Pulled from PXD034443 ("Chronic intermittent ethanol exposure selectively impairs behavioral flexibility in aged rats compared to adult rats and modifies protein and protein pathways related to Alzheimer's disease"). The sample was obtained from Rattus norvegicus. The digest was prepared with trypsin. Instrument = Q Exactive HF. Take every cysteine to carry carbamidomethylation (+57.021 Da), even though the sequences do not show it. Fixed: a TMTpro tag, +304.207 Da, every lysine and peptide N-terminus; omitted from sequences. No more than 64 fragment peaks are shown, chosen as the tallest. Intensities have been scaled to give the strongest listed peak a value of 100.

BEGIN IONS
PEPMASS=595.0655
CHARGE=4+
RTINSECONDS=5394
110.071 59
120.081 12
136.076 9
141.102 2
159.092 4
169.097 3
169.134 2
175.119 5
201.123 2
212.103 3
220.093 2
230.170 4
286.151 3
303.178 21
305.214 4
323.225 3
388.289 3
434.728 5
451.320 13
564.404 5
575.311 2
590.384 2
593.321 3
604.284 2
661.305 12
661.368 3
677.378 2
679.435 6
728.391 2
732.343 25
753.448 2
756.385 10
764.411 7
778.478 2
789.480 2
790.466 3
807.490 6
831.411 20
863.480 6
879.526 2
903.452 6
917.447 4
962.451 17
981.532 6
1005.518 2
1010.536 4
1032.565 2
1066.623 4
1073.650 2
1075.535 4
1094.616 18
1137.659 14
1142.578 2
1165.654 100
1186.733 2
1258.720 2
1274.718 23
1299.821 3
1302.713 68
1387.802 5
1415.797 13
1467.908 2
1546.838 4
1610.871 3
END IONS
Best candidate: YREDLLAHLMVAGWDQR 99%
Modifications: only the fixed ones
Monoisotopic mass: 2376.2333 Da
Species: Rattus norvegicus
Residues whose order the peaks leave open: Y1-D4, W14-D15
Ion assignments: 110.071 [imm. H], 136.076 [imm. Y], 159.092 [imm. W], 175.119 [y1], 286.151 [y2-17], 303.178 [y2], 305.214 [tag ion], 434.728 [b4^2], 604.284 [y4], 661.305 [y5], 732.343 [y6], 831.411 [y7], 962.451 [y8], 981.532 [b5], 1066.623 [a6], 1075.535 [y9], 1094.616 [b6], 1137.659 [a7], 1165.654 [b7], 1274.718 [a8], 1302.713 [b8], 1387.802 [a9], 1415.797 [b9], 1546.838 [b10]